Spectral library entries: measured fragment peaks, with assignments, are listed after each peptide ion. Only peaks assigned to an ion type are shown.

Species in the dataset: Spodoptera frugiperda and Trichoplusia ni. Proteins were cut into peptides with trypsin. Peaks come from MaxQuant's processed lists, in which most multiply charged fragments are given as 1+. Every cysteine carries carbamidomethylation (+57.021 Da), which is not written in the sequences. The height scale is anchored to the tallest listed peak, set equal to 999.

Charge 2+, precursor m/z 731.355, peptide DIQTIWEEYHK
129.102   257 y(1)-H2O
147.113   148 y(1)
201.124   999 a(2)
229.119   214 b(2)
284.172   249 y(2)
357.178   150 b(3)
440.218   230 b(4)-H2O
705.322   190 y(5)
891.400   915 y(6)
1004.483   238 y(7)
1105.529   310 y(8)
Certainty: 99%